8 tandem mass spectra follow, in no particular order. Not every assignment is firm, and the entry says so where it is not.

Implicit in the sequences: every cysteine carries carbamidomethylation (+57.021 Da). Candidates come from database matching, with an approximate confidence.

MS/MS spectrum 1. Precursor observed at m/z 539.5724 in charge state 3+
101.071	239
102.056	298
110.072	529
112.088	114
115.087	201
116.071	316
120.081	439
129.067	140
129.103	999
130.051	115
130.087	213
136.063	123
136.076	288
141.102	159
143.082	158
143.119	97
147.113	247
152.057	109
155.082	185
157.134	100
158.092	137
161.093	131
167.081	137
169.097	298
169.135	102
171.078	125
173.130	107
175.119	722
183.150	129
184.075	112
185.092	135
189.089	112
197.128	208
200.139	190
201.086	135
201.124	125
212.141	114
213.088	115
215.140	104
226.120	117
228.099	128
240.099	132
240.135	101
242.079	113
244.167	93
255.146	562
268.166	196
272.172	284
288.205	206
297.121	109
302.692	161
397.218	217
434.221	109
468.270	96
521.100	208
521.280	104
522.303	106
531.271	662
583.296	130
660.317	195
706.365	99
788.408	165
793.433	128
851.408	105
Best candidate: TS[Phospho]DIDPDPLDHVGR
Est. probability: 65%
Other possibilities: T[Phospho]SDIDPDPLDHVGR [25%]
These differ only in where the modification sits.
Matched peaks for the first candidate: y1 (175.119), y4 (468.270), y5 (583.296), y7 (793.433), y7^2 (397.218), y1-NH3 (158.092), b2-H3PO4 (171.078), H immonium (110.072), R-NH3 immonium (112.088)

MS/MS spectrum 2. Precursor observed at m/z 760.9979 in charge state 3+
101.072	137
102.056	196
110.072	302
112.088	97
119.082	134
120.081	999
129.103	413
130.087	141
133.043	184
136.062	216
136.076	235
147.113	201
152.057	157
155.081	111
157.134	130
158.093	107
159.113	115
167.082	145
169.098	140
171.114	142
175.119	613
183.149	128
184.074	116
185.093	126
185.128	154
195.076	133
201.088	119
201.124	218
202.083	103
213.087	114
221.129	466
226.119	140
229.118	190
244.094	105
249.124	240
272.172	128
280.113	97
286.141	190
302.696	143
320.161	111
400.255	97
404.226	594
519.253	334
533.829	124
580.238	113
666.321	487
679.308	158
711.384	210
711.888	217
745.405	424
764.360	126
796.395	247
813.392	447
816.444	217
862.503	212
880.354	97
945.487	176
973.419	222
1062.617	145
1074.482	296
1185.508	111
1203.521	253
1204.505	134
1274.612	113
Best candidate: LASS[Phospho]PTENVVETCFFDTQR
Est. probability: 75%
Other possibilities: LAS[Phospho]SPTENVVETCFFDTQR [15%]; LASSPT[Phospho]ENVVETCFFDTQR [10%]
These differ only in where the modification sits.
Matched peaks for the first candidate: y1 (175.119), y3 (404.226), y4 (519.253), y5 (666.321), y6 (813.392), y7 (973.419), y8 (1074.482), y9 (1203.521), b2 (185.128), b8 (880.354), y1-NH3 (158.093), y9-H2O (1185.508), a2 (157.134), Q immonium (101.072), E immonium (102.056), R-NH3 immonium (112.088), F immonium (120.081), C(cam) immonium (133.043)

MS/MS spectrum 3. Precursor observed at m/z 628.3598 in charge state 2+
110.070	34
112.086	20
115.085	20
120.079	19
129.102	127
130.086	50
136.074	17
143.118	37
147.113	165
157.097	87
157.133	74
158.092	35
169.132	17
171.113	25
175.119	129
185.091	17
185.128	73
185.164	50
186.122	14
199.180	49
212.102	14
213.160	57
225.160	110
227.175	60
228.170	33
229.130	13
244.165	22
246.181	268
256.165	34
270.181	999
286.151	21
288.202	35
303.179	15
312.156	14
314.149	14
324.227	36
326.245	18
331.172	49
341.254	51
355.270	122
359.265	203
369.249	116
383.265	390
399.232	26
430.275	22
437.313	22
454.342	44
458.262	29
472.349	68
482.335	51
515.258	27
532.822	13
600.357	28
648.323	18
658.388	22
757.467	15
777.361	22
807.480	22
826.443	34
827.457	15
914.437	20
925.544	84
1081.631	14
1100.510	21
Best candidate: SSRPAVVELAAR
Est. probability: 90%
Matched peaks: y1 (175.119), y4 (430.275), y6 (658.388), y7 (757.467), y9 (925.544), b3 (331.172), b8 (826.443), y1-NH3 (158.092), y2-NH3 (229.130), y10-NH3^2 (532.822), b3-NH3 (314.149), a3 (303.179), R-NH3 immonium (112.086)

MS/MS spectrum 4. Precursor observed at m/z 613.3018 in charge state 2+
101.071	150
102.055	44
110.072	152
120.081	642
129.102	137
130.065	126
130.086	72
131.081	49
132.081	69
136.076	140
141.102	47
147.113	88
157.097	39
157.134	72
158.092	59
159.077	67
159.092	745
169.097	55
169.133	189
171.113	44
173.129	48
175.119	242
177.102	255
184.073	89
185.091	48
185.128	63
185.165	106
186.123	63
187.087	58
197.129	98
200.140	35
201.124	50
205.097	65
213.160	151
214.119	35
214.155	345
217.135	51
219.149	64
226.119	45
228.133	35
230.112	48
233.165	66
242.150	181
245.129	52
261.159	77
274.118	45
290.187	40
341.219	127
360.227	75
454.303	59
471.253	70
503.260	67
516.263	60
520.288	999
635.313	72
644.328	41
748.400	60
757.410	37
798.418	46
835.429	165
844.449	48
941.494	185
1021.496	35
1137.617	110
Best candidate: GFWSIDPFTR
Est. probability: 99%
Matched peaks: y1 (175.119), y4 (520.288), y5 (635.313), y6 (748.400), y7 (835.429), b2 (205.097), y1-NH3 (158.092), y4-NH3 (503.260), b2-H2O (187.087), a2 (177.102), internal SI-CO (173.129), internal SI (201.124), internal PF-CO (217.135), internal PF (245.129), internal WS (274.118), F immonium (120.081), W immonium (159.092)

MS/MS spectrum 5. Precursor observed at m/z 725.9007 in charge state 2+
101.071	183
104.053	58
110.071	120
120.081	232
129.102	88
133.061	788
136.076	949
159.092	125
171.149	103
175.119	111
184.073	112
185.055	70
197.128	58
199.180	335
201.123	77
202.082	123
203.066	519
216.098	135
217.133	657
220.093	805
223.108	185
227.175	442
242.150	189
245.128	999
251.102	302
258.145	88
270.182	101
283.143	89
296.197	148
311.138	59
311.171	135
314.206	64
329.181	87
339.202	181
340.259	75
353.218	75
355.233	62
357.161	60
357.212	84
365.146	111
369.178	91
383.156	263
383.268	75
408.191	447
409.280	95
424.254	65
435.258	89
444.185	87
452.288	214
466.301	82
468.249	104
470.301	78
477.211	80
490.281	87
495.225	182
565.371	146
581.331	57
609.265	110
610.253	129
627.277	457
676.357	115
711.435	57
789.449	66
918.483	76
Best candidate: LLLQSLGVPFYSN
Est. probability: 99%
Matched peaks: y1 (133.061), y2 (220.093), y3 (383.156), y5 (627.277), b2 (227.175), b3 (340.259), y2-H2O (202.082), y2-NH3 (203.066), y3-H2O (365.146), y5-H2O (609.265), y5-NH3 (610.253), a2 (199.180), internal VP (197.128), internal SL (201.123), internal QS (216.098), internal PF-CO (217.133), internal YS-CO (223.108), internal LQ (242.150), internal PF (245.128), internal YS (251.102), internal SLG (258.145), internal LGV (270.182), internal FY-CO (283.143), internal FY (311.138), internal LQS-H2O (311.171), internal LQS (329.181), internal LLQ (355.233), internal SLGV (357.212), internal PFY (408.191), internal PFYS (495.225), Q immonium (101.071), F immonium (120.081), Y immonium (136.076)

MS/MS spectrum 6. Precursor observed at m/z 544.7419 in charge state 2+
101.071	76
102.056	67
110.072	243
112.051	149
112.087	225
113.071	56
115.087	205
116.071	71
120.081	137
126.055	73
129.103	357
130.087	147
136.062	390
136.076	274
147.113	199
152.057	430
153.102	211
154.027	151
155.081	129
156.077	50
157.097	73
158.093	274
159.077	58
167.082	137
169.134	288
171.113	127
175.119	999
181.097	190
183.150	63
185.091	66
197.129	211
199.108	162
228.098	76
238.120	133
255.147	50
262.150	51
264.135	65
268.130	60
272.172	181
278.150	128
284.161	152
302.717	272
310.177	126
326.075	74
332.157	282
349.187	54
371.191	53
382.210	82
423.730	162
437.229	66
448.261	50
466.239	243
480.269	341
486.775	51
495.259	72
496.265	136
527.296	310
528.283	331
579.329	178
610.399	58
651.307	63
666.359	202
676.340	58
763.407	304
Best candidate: SGT[Phospho]PSLYQR
Est. probability: 90%
Other possibilities: S[Phospho]GTPSLYQR [5%]
These differ only in where the modification sits.
Matched peaks for the first candidate: y1 (175.119), y3 (466.239), y4 (579.329), y5 (666.359), y6 (763.407), y6^2 (382.210), b3 (326.075), y1-NH3 (158.093), y7-H3PO4^2 (423.730), b3-H3PO4 (228.098), Q immonium (101.071), R-NH3 immonium (112.087), Y immonium (136.076)

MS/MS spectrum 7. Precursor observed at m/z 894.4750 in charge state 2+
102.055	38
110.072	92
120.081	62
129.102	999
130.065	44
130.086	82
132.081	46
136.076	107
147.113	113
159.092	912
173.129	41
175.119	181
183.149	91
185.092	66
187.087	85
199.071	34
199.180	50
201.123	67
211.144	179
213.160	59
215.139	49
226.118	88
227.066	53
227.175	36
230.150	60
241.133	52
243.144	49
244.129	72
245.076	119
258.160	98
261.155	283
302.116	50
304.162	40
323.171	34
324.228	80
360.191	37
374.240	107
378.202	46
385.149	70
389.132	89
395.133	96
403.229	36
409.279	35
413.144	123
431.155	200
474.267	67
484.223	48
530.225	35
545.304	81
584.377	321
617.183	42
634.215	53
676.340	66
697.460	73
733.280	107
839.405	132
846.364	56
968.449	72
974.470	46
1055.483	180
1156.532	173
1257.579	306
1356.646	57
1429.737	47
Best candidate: ETKPMCMNVLPLINK
Est. probability: 90%
Matched peaks: y1 (147.113), y2 (261.155), y3 (374.240), y5 (584.377), y6 (697.460), y12 (1429.737), y1-H2O (129.102), y1-NH3 (130.086), y2-H2O (243.144), y2-NH3 (244.129), a1 (102.055)

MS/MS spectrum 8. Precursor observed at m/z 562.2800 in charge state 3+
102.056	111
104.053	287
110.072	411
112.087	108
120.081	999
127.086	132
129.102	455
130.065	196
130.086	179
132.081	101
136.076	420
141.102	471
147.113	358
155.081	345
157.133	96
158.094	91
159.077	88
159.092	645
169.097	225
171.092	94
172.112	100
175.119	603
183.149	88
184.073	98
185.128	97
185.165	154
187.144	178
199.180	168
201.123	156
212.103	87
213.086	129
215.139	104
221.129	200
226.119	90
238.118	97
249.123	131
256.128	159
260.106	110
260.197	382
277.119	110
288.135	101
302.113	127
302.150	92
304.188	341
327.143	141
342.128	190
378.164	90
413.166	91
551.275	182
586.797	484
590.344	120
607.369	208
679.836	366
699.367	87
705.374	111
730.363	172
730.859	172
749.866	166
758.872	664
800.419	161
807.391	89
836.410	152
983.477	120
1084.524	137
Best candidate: APGTWATFMDIYRR
Est. probability: 99%
Matched peaks: y1 (175.119), y4 (607.369), y4^2 (304.188), y8^2 (551.275), y9^2 (586.797), y10^2 (679.836), y11^2 (730.363), y12^2 (758.872), y13^2 (807.391), b2 (169.097), b3 (226.119), y1-NH3 (158.094), y4-NH3 (590.344), y5-NH3 (705.374), y6-NH3 (836.410), y7-NH3 (983.477), y8-NH3 (1084.524), y12-H2O^2 (749.866), a2 (141.102), internal PG-CO (127.086), internal PG (155.081), internal GT (159.077), internal TF-CO (221.129), internal PGT-H2O (238.118), internal TF (249.123), internal PGT (256.128), internal TW (288.135), M immonium (104.053), R-NH3 immonium (112.087), F immonium (120.081), Y immonium (136.076), W immonium (159.092), y11^2 M+1 (730.859)

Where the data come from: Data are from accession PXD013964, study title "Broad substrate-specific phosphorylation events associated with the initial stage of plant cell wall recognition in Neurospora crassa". Material from Neurospora crassa was analysed. Enzyme: trypsin. Source instrument: Q Exactive.